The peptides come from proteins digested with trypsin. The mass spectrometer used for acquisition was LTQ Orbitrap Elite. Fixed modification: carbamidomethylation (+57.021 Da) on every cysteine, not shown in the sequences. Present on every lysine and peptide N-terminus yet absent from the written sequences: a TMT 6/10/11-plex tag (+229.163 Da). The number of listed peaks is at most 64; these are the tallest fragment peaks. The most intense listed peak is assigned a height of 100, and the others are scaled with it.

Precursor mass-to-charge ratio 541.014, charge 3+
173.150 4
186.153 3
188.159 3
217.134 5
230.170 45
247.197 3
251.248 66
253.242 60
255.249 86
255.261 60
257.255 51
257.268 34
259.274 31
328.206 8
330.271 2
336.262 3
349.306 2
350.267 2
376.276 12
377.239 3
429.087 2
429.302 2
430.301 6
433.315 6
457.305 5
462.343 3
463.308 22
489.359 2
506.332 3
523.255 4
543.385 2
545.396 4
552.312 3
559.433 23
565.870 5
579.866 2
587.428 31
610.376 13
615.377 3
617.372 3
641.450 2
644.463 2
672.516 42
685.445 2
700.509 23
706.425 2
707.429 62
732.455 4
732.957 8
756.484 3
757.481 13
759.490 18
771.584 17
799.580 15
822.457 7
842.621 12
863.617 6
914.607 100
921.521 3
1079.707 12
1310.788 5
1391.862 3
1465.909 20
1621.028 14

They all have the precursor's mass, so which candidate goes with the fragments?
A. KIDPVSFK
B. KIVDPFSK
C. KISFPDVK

B; KIVDPFSK. Ion types: b and y; matched: 6 for A, 12 for B and 4 for C.

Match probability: 99%
Annotation: y1 +K (376.276) | y2 +S (463.308) | y3 +F (610.376) | y4 +P (707.429) | y5 +D (822.457) | y6 +V (921.521) | b1 +K (587.428) | b2 +I (700.509) | b3 +V (799.580) | b4 +D (914.607) | b5++ +P (506.332) | b6++ +F (579.866) | a1 (559.433) | a2 (672.516) | a3 (771.584) | p (1621.028) | whole tag (230.170)